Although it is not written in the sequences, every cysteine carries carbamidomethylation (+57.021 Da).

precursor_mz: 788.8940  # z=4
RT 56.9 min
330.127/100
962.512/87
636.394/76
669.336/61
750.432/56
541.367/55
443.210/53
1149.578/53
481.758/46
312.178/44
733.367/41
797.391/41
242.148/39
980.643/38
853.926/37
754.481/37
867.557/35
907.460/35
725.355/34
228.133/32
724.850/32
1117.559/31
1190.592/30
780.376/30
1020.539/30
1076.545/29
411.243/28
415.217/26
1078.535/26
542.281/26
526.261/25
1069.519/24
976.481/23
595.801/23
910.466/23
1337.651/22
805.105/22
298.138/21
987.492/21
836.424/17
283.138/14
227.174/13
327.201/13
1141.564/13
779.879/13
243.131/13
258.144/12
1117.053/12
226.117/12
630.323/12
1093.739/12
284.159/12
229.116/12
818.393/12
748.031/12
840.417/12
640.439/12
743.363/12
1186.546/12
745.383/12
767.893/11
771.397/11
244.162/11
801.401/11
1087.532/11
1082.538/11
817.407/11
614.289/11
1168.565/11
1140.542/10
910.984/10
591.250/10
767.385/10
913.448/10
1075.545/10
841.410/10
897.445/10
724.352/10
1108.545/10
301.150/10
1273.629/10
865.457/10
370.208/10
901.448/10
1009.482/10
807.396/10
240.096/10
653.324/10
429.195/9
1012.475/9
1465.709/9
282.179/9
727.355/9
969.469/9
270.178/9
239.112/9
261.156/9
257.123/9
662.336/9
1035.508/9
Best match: AEEIVNSLGSDAM[Oxidation]LLQQFNNPDNPKVHR
Conf.: confident, 99%
Mods: oxidation on M13 | Molecular formula: C134H214N40O46S | Matched intensity: 53% | Protein's organism: Phaeodactylum tricornutum | Neutral mass: 3151.547 Da
Assigned peaks:
y2: 312.178
y3: 411.243
y4²⁺: 270.178
y5: 636.394
y6: 750.432
y7: 865.457
y8: 962.512
y8²⁺: 481.758
y9: 1076.545
y10: 1190.592
y10²⁺: 595.801
y11: 1337.651
y11²⁺: 669.336
y12: 1465.709
y12²⁺: 733.367
y13²⁺: 797.391
y14²⁺: 853.926
y15²⁺: 910.466
b3: 330.127
b4: 443.210
b5: 542.281
b7: 743.363
b9: 913.448
b12: 1186.546
y12-H2O²⁺: 724.352
y12-NH3²⁺: 724.850
y20-NH3²⁺: 1140.542
b7-H2O: 725.355
b12-H2O: 1168.565
a4: 415.217
internal-LL: 227.174
internal-LQ: 242.148
internal-EI: 243.131
internal-QQ: 257.123
internal-SLG: 258.144
internal-VNS-H2O: 283.138
internal-VNS: 301.150
internal-IVN: 327.201
internal-LQQ: 370.208

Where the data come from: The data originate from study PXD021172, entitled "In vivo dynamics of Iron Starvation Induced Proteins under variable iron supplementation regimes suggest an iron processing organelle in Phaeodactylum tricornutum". Species of origin: Phaeodactylum tricornutum. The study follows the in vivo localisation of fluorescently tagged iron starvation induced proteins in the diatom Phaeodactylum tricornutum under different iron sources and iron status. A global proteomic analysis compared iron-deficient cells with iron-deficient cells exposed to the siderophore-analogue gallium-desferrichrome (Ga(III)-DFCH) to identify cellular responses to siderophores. Proteins were cut into peptides with trypsin. For these measurements the instrument was Q Exactive Plus.